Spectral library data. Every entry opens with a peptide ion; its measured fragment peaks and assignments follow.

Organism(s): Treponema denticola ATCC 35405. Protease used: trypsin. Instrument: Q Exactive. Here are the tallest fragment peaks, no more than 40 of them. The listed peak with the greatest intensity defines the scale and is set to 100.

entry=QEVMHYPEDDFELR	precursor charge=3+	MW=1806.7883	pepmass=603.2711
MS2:
- peak 136.076 / 100 (Imm-Y)
- peak 129.102 / 81
- peak 120.081 / 62 (Imm-F)
- peak 175.119 / 61 (y1)
- peak 288.203 / 60 (y2)
- peak 564.315 / 46 (y4)
- peak 1020.463 / 41 (y8)
- peak 187.144 / 37
- peak 470.207 / 35 (b4-H2O)
- peak 608.251 / 34 (b5-NH3)
- peak 947.528 / 33
- peak 679.341 / 30 (y5)
- peak 794.368 / 30 (y6)
- peak 269.106 / 27 (internal MH)
- peak 147.113 / 26
- peak 339.166 / 26 (b3-H2O)
- peak 923.409 / 22 (y7)
- peak 130.086 / 22
- peak 580.256 / 21
- peak 368.175 / 20 (internal VMH)
- peak 273.135 / 20 (internal HY-CO)
- peak 417.246 / 19 (y3)
- peak 159.092 / 18
- peak 240.097 / 17 (b2-H2O)
- peak 607.264 / 17 (b5-H2O)
- peak 158.092 / 16 (y1-NH3)
- peak 579.270 / 16
- peak 432.171 / 15 (internal MHY)
- peak 199.108 / 14 (internal PE-CO)
- peak 301.129 / 13 (internal HY)
- peak 771.312 / 13 (b6-NH3)
- peak 227.102 / 13 (internal PE)
- peak 212.103 / 12
- peak 195.076 / 11
- peak 860.442 / 11
- peak 342.128 / 11 (internal PED)
- peak 304.136 / 10 (b5-H2O++)
- peak 430.241 / 10
- peak 183.113 / 10
- peak 1032.563 / 10
ID confidence: firm

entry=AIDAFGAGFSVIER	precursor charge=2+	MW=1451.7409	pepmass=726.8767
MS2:
- peak 935.494 / 100 (y9)
- peak 157.134 / 87 (a2)
- peak 300.155 / 84 (b3)
- peak 120.081 / 55 (Imm-F)
- peak 175.119 / 51 (y1)
- peak 807.436 / 46 (y7)
- peak 1082.562 / 45 (y10)
- peak 185.128 / 44 (b2)
- peak 878.474 / 24 (y8)
- peak 1268.628 / 23 (y12)
- peak 199.144 / 23
- peak 136.076 / 21
- peak 129.102 / 20
- peak 171.149 / 20
- peak 1153.599 / 20 (y11)
- peak 183.149 / 19
- peak 603.347 / 16 (y5)
- peak 334.139 / 16 (internal DAF)
- peak 211.144 / 14
- peak 229.118 / 14 (internal ID)
- peak 750.415 / 12 (y6)
- peak 259.180 / 12
- peak 187.071 / 11 (internal DA)
- peak 276.134 / 10 (internal AFG)
- peak 371.192 / 9 (b4)
- peak 219.113 / 9 (internal AF)
- peak 304.162 / 9 (y2)
- peak 237.123 / 9
- peak 400.220 / 9 (y3-NH3)
- peak 158.092 / 8 (y1-NH3)
- peak 287.136 / 8 (y2-NH3)
- peak 191.118 / 8 (internal AF-CO)
- peak 205.097 / 8 (internal FG)
- peak 402.207 / 7
- peak 328.150 / 7
- peak 159.076 / 7 (internal DA-CO)
- peak 326.171 / 7
- peak 373.188 / 7
- peak 417.251 / 7
- peak 147.113 / 7
ID confidence: firm